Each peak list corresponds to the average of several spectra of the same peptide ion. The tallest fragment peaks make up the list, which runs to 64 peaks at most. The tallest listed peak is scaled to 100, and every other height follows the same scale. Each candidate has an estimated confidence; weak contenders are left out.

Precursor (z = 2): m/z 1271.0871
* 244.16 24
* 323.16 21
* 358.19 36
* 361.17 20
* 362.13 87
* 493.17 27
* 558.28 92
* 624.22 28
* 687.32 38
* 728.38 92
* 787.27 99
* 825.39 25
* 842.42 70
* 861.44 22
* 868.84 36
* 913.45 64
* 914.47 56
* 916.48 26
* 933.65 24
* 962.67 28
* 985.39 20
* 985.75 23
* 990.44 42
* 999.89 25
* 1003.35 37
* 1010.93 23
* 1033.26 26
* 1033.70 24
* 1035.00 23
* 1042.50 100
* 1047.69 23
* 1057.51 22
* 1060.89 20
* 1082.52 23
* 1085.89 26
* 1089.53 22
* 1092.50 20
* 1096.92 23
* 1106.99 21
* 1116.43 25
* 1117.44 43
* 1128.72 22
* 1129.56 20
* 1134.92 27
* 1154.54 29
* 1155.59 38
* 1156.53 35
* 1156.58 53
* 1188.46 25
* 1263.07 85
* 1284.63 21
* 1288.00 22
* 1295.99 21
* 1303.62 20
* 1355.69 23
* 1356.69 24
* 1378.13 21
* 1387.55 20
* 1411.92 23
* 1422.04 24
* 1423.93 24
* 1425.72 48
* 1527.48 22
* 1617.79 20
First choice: TMEMMYTDIAQALEANGIEANPK (99%)
Modifications: none
Matched intensity: 43%
Bond coverage: 14 of 22
Protein: Phospholipase D alpha 1 (PLD1, Q43270)
Taxon: Zea mays
Stretches of unproven order: T1-E3, T7-D8, A10-A12, G17-I18, E19-A20, P22-K23
Identified fragments:
y2: 244.16
y3: 358.19
b3: 362.13
b4: 493.17
y5: 558.28
b5: 624.22
y7: 728.38
b6: 787.27
y8-NH3: 825.39
y8: 842.42
y9: 913.45
b8: 1003.35
y10: 1042.50
b9: 1116.43
y11: 1155.59
y11 M+1: 1156.58
y14: 1425.72

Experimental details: The sample was obtained from Zea mays. Fragmentation was carried out by CID.